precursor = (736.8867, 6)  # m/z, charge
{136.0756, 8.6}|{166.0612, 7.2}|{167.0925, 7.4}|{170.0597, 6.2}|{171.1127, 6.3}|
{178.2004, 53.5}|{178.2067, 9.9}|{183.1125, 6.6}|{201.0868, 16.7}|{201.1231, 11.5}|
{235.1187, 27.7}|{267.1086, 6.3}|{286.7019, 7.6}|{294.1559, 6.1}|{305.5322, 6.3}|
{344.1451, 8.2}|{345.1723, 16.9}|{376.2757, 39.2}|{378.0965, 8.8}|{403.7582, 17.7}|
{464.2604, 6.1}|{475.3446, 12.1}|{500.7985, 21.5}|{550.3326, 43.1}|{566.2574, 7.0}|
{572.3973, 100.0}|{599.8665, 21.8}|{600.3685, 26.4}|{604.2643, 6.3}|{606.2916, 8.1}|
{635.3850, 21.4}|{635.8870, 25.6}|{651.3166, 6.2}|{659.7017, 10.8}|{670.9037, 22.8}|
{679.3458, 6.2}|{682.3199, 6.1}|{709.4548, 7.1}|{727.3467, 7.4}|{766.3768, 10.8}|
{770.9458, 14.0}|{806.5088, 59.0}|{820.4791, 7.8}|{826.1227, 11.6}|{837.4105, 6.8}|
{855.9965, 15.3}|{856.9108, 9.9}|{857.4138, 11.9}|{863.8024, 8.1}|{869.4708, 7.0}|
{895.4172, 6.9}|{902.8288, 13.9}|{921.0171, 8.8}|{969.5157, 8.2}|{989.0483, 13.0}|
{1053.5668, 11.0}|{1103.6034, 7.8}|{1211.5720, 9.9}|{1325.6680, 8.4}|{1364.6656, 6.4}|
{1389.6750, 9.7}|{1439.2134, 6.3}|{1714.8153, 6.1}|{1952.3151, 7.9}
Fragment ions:
376.2757 → y1 +K(tmt)
475.3446 → y2 +V
572.3973 → y3 +P
286.7019 → y3^2+
709.4548 → y4 +H
806.5088 → y5 +P
403.7582 → y5^2+
500.7985 → y7^2+ +GH
550.3326 → y8^2+ +V
599.8665 → y9^2+ +V
635.3850 → y10^2+ +A
670.9037 → y11^2+ +A
770.9458 → y13^2+ +AE
820.4791 → y14^2+ +V
855.9965 → y15^2+ +A
989.0483 → y17^2+ +HE
659.7017 → y17^3+
1053.5668 → y18^2+ +E
826.1227 → y22^3+
344.1451 → b3 +IDD
604.2643 → b5 +M(ox)L
1211.5720 → b11
606.2916 → b11^2+
856.9108 → b16^2+
201.1231 → a2
171.1127 → internal AV
201.0868 → internal AE
235.1187 → internal HP
267.1086 → internal EH
294.1559 → internal VGH
378.0965 → internal DDM(ox)
600.3685 → y9^2+ iso1
635.8870 → y10^2+ iso1
857.4138 → b16^2+ iso1
Candidate sequences:
  IDDM(ox)LNVSGHLLSTAEVESALVEHEAVAEAAVVGHPHPVK(tmt) [98%]
Modified residues: oxidation on M4 and a TMT 6/10/11-plex tag on K40; Error: +3.0 ppm; Explained intensity: 69%; Backbone bonds with an ion: 20 of 39; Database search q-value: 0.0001; Residues whose order the peaks leave open: I1-D3, M4-L5, N6-L11, L12-E16, V17-E18, S19-V22, H24-E25, A28-E29, G34-H35

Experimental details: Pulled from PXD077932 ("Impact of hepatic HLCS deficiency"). This one is from Mus musculus. Experimental condition: run type: fraction series; material: liver; genotype: Hlcs floxed; time: 24 h fasted; tmt mix: eGFP-injected control and iCre-injected Hlcs liver knockout; fraction: 17. The proteins underwent trypsin digestion. Spectra were acquired by HCD fragmentation; the instrument was Orbitrap Fusion Lumos.